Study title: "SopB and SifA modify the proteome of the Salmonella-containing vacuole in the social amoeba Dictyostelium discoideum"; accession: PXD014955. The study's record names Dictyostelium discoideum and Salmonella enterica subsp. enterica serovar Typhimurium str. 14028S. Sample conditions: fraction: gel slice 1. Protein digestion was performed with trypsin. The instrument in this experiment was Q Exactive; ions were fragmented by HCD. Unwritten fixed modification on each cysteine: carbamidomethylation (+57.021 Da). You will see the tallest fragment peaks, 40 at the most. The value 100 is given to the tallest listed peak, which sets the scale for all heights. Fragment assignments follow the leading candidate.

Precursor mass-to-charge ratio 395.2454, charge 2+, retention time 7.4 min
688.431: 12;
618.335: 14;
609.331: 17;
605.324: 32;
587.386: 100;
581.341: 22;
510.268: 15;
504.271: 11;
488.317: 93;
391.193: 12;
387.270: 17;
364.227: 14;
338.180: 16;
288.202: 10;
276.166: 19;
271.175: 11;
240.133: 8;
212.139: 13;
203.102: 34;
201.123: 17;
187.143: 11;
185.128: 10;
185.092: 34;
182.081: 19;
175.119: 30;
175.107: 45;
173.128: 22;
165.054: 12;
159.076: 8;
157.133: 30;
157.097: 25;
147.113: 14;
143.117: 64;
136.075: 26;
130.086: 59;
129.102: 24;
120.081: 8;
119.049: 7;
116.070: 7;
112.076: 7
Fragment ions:
y(1) +R 175.119
y(2) +L 288.202
y(3) +V 387.270
y(4) +T 488.317
y(5) +V 587.386
y(6) +T 688.431
b(2) +TT 203.102
y(2)-NH3 271.175
b(2)-H2O 185.092
a(2) 175.107
int TV-CO 173.128
int TV 201.123
Putative peptide: TTVTVLR [almost certain]
Modifications: none; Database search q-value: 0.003; Protein's organism: Dictyostelium discoideum; Precursor neutral mass: 788.476 Da